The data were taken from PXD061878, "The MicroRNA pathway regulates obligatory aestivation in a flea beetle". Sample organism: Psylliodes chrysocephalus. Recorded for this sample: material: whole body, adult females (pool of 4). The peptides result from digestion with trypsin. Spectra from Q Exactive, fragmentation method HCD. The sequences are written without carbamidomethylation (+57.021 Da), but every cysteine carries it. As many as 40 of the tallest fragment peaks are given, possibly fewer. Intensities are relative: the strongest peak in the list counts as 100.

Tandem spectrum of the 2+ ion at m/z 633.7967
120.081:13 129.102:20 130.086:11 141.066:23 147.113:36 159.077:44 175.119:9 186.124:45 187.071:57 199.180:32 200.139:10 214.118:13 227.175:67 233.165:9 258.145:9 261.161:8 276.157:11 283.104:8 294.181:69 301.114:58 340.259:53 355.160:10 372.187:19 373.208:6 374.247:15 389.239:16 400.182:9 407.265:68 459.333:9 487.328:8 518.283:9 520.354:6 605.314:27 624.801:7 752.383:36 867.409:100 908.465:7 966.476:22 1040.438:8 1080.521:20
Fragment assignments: 120.081: imm. F, 129.102: y(1)-H2O, 130.086: y(1)-NH3, 147.113: y(1), 159.077: a(2), 186.124: int. NV-CO, 187.071: b(2), 214.118: int. NV, 258.145: y(2)-H2O, 276.157: y(2), 283.104: b(3)-H2O, 301.114: b(3), 372.187: a(4), 389.239: y(3), 400.182: b(4), 518.283: y(4), 605.314: y(5), 752.383: y(6), 867.409: y(7), 966.476: y(8), 1080.521: y(9)
Sequence: GENVDFSELEK
Confidence: 99%
Calculated mass: 1265.5776 Da
Mass error: +1.0 ppm
Share of listed intensity explained: 58%
Bonds covered: 9 of 10
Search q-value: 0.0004
Source protein: (S)-3-amino-2-methylpropionate transaminase (PSYICH_LOCUS11877, A0A9P0D638)
Order not shown by the fragments: G1-E2